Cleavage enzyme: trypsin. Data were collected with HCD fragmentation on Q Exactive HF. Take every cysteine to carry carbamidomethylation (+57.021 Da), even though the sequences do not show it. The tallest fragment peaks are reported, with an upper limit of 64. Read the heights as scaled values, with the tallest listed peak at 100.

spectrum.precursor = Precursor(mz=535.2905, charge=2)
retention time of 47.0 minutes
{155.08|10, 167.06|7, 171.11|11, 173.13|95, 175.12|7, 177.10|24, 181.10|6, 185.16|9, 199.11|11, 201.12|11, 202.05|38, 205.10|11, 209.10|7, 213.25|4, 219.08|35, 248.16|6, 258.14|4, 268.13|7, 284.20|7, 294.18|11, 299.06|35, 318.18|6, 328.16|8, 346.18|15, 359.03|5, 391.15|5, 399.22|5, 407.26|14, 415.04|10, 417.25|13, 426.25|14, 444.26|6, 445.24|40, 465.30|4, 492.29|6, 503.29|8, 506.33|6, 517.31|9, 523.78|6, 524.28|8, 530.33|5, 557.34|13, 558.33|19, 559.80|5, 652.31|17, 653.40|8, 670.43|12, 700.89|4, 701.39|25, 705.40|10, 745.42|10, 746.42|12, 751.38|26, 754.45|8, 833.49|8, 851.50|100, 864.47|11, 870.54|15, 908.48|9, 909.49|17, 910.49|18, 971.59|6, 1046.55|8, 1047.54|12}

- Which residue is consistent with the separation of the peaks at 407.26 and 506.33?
  Difference 99.07, in line with valine (V) (residue mass 99.07).

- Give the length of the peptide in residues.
  Residues: 9.

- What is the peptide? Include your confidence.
  AM(ox)PTFVIFK
Probability correct: 99%

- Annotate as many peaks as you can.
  {"y2": 294.18, "y3": 407.26, "y4": 506.33, "y5": 653.40, "y6": 754.45, "y7": 851.50, "y7++": 426.25, "b2": 219.08, "y7-H2O": 833.49, "y7-H2O++": 417.25, "b2-CH4SO": 155.08, "parent-CH4SO++": 503.29, "int(PTF-H2O)": 328.16, "int(PTF)": 346.18, "int(PTFV)": 445.24, "int(PTFVI)": 558.33, "int(PTFVIF)": 705.40}